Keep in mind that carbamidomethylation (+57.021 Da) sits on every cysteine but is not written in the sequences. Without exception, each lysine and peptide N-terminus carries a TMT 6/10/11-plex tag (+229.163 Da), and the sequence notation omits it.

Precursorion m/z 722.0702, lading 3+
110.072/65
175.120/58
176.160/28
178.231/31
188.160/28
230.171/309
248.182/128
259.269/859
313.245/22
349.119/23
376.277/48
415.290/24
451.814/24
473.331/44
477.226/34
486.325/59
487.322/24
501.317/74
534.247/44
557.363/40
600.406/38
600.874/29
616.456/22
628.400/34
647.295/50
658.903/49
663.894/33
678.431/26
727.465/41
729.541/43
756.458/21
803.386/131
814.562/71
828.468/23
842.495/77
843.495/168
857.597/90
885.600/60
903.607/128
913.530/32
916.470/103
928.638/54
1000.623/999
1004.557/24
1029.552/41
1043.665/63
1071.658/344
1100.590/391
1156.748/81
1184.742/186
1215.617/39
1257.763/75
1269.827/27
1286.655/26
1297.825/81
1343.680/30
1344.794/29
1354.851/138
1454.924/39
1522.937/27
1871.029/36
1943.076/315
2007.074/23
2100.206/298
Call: GKLGAN[+0.9840]AILGVSM[+15.9949]ACAR, probability 99%
Mods: deamidation on N6 and oxidation on M13
Elemental formula: C86[13C]8H164N24[15N]2O27S2
Mass error: -1.0 ppm
Explained intensity: 53%
Bonds covered: 10 of 16
Taxon: Bacillus subtilis
Residues whose order the peaks leave open: G1-G4, S12-M13, A14-A16
Peak identities:
110.072/65 (unassigned)
175.120/58 (y1)
176.160/28 (unassigned)
178.231/31 (unassigned)
188.160/28 (unassigned)
230.171/309 (cleaved tag)
248.182/128 (unassigned)
259.269/859 (unassigned)
313.245/22 (unassigned)
349.119/23 (unassigned)
376.277/48 (unassigned)
415.290/24 (unassigned)
451.814/24 (unassigned)
473.331/44 (unassigned)
477.226/34 (y4)
486.325/59 (unassigned)
487.322/24 (unassigned)
501.317/74 (unassigned)
534.247/44 (unassigned)
557.363/40 (unassigned)
600.406/38 (unassigned)
600.874/29 (unassigned)
616.456/22 (a2)
628.400/34 (unassigned)
647.295/50 (y6-64)
658.903/49 (unassigned)
663.894/33 (unassigned)
678.431/26 (unassigned)
727.465/41 (b11^2)
729.541/43 (a3)
756.458/21 (unassigned)
803.386/131 (y8-64)
814.562/71 (b4)
828.468/23 (unassigned)
842.495/77 (unassigned)
843.495/168 (unassigned)
857.597/90 (a5)
885.600/60 (b5)
903.607/128 (unassigned)
913.530/32 (unassigned)
916.470/103 (y9-64)
928.638/54 (unassigned)
1000.623/999 (b6)
1004.557/24 (unassigned)
1029.552/41 (y10-64)
1043.665/63 (a7)
1071.658/344 (b7)
1100.590/391 (y11-64)
1156.748/81 (a8)
1184.742/186 (b8)
1215.617/39 (y12-64)
1257.763/75 (unassigned)
1269.827/27 (a9)
1286.655/26 (y13-64)
1297.825/81 (b9)
1343.680/30 (y14-64)
1344.794/29 (unassigned)
1354.851/138 (b10)
1454.924/39 (unassigned)
1522.937/27 (b12-18)
1871.029/36 (unassigned)
1943.076/315 (unassigned)
2007.074/23 (unassigned)
2100.206/298 (unassigned)

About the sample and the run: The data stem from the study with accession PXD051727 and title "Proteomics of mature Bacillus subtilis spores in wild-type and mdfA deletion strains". The biological source of the sample is Bacillus subtilis PY79. Sample conditions: strain: PY79; material: mature spores; extract: high pH reversed-phase peptide fraction; fraction: 7. For digestion, trypsin was used. The peptides were measured on Orbitrap Fusion.